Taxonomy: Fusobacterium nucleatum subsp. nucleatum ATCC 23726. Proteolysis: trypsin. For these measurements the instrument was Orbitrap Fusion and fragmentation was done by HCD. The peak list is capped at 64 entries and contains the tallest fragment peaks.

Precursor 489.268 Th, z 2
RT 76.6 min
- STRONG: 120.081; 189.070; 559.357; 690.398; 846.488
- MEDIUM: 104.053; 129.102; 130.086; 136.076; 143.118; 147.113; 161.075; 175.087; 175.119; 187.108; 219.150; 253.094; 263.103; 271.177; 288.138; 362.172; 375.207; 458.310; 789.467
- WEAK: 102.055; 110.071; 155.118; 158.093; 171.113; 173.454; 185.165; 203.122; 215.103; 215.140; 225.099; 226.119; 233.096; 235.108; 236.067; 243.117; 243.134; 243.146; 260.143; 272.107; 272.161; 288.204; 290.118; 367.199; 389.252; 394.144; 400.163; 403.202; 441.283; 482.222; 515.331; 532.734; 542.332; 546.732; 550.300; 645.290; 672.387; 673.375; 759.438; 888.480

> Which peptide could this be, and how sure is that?
1. MGVMTGIIR (confidence 99%)

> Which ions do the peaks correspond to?
104.053 is M immonium, 143.118 is internal GI-CO, 158.093 is y1-NH3, 161.075 is a2, 171.113 is internal GI, 175.119 is y1, 189.070 is b2, 233.096 is internal MT, 260.143 is a3, 271.177 is y2-NH3, 272.107 is internal MTG-H2O, 272.161 is internal TGI, 288.138 is b3, 288.204 is y2, 290.118 is internal MTG, 403.202 is internal MTGI, 441.283 is y4-NH3, 458.310 is y4, 542.332 is y5-NH3, 559.357 is y5, 672.387 is y6-H2O, 673.375 is y6-NH3, 690.398 is y6, 789.467 is y7, 846.488 is y8

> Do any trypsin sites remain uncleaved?
No site was missed.